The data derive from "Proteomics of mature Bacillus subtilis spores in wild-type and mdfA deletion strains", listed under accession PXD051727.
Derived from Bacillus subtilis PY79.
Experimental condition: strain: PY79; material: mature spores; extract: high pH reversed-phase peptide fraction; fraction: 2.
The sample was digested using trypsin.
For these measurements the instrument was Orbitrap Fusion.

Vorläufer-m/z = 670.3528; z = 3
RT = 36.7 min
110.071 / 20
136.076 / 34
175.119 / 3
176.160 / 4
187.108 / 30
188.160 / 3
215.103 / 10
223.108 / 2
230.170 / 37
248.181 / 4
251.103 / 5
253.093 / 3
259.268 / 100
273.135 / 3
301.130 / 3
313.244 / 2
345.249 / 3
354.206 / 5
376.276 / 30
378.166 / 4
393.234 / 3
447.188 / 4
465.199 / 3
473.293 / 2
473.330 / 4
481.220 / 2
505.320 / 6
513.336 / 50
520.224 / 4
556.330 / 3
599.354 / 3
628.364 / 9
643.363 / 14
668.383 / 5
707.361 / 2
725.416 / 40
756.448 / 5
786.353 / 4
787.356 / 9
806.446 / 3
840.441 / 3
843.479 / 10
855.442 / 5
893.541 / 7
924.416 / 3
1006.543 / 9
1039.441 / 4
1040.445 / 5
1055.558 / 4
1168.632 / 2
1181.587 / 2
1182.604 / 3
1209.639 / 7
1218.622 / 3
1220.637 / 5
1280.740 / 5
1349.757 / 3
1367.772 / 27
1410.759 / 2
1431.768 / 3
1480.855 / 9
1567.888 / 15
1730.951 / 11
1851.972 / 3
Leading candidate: DVYSISM(+15.99)K(+229.16)DPDHK(+229.16)
Confidence: confident, 99%
Modifications: oxidation on M7, a TMT 6/10/11-plex tag on K8 and a TMT 6/10/11-plex tag on K13
Mass error: +1.2 ppm
Backbone bonds with an ion: 10 of 12
Protein: Sporulation protein YpeB (ypeB, P38490)
Location: 252-264
Taxon: Bacillus subtilis
Measured neutral mass: 2008.037 Da
Stretches of unproven order: D1-V2, S6-M7
Peak annotations:
  513.34 y2
  725.42 y4
  230.17 cleaved tag
  136.08 imm Y
  187.11 a2
  376.28 y1
  1367.77 y8-CH4SO
  110.07 imm H
  1567.89 y10-CH4SO
  1730.95 y11-CH4SO
  215.10 b2
  1480.86 y9-CH4SO
  628.36 y3
  1280.74 y7-CH4SO
  1220.64 b9-CH4SO
  354.21 y4-H2O++
  447.19 b4-H2O
  378.17 b3
  599.35 y6++
  1431.77 y8
  465.20 b4
  840.44 y5
  707.36 int(SM(+15.99)K(+229.16)D)